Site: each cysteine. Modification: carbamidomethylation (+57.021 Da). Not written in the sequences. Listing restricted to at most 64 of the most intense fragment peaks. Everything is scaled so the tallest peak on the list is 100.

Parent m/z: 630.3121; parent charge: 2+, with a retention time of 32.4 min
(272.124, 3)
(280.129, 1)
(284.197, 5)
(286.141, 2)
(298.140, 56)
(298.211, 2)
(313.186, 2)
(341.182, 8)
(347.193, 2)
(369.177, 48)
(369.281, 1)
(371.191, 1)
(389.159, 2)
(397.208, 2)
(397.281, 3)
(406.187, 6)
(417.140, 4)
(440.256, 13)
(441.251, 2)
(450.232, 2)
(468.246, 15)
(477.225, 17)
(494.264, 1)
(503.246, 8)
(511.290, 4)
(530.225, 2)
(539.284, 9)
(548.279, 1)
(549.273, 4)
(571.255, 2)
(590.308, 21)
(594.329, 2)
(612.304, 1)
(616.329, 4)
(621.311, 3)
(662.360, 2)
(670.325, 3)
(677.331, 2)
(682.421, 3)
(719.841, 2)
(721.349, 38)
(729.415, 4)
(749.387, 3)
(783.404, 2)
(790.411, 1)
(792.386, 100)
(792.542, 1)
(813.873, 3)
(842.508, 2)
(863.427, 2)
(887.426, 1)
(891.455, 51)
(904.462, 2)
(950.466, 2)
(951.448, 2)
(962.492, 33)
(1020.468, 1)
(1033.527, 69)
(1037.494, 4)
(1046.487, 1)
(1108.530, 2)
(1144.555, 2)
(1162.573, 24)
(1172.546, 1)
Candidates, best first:
  PEAAVAMLACAR - 0.99
Modifications: only the fixed ones
Monoisotopic mass: 1258.6162 Da
Explained intensity: 83%
Protein match: Acetyl-coenzyme A synthetase (acsA, Q1D984)
Taxon: Myxococcus xanthus
Order not fixed by the main ion series: C10-R12
Interpreted peaks:
| m/z | ion |
|---|---|
| 272.124 | int. EAA |
| 280.129 | b3-H2O |
| 298.140 | b3 |
| 313.186 | int. AAVA |
| 341.182 | a4 |
| 369.177 | b4 |
| 371.191 | int. EAAV |
| 389.159 | y3-NH3 |
| 406.187 | y3 |
| 450.232 | b5-H2O |
| 468.246 | b5 |
| 477.225 | y4 |
| 511.290 | a6 |
| 539.284 | b6 |
| 590.308 | y5 |
| 621.311 | precursor-H2O(2+) |
| 670.325 | b7 |
| 721.349 | y6 |
| 783.404 | b8 |
| 792.386 | y7 |
| 891.455 | y8 |
| 962.492 | y9 |
| 1033.527 | y10 |
| 1144.555 | y11-H2O |
| 1162.573 | y11 |

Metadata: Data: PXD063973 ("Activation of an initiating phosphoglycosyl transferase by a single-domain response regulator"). organism=Myxococcus xanthus DK 1622. Sample conditions: strain: DK1622 background; material: cells. The protease used was trypsin. Run on Orbitrap Exploris 480, fragmented with HCD.